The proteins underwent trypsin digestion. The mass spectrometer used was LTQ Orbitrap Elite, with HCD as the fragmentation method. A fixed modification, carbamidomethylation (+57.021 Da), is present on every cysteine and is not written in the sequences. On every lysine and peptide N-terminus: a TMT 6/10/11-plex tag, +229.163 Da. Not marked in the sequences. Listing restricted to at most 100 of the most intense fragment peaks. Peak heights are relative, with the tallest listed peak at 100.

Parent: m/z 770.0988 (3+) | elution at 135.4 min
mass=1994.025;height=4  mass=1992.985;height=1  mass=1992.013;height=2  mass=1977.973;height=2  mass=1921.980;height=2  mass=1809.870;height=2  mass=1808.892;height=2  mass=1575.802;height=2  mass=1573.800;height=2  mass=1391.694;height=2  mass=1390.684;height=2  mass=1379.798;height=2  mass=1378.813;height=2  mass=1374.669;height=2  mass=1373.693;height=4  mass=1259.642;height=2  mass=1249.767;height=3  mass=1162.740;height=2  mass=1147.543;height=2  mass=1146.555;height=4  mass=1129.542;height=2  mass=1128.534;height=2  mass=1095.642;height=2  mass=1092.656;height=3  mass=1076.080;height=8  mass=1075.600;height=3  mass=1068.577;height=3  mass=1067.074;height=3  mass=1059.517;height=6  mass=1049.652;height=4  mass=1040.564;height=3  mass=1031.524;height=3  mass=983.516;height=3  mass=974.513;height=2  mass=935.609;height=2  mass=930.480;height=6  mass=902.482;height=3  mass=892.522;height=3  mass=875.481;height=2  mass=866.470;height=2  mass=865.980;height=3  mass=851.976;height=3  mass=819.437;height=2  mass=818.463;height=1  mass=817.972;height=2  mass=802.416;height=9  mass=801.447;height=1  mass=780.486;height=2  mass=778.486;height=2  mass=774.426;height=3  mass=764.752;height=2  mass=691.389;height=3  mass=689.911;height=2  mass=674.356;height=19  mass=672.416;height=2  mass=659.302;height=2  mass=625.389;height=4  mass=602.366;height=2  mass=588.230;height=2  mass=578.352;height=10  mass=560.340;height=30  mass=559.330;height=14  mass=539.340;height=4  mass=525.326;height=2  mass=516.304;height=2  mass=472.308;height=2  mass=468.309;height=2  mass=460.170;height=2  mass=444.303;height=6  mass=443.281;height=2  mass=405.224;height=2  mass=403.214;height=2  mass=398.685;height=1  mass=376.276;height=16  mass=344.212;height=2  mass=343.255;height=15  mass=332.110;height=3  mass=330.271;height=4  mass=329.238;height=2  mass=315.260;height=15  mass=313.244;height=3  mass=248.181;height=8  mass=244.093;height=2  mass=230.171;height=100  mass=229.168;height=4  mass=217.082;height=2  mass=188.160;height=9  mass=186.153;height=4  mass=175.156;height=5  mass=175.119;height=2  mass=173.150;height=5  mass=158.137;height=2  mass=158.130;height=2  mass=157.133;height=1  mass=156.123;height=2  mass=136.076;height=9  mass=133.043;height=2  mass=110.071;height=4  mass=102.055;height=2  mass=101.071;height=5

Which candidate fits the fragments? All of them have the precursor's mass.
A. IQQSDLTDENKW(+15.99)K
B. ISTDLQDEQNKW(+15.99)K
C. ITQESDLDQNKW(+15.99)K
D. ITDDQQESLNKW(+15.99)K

ITDDQQESLNKW(+15.99)K, labeled D.

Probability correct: 0.90
Peak labels:
y_1	376.276
y_2	578.352
y_3	935.609
y_3^2	468.309
y_4	1049.652
y_4^2	525.326
y_5	1162.740
y_6	1249.767
y_6^2	625.389
y_7	1378.813
y_7^2	689.911
y_9^2	817.972
y_10^2	875.481
y_12^2	983.516
b_1	343.255
b_2	444.303
b_3	559.330
b_4	674.356
b_5	802.416
b_6	930.480
b_7	1059.517
b_8	1146.555
b_9	1259.642
b_10	1373.693
b_11^2	865.980
y_2-H2O	560.340
y_10-H2O^2	866.470
y_12-H2O^2	974.513
b_8-H2O	1128.534
a_1	315.260
a_5	774.426
a_6	902.482
a_7	1031.524
int TDD	332.110
int TDDQ	460.170
immonium Q	101.071
immonium E	102.055
tag ion	230.171
b_8-H2O isotope	1129.542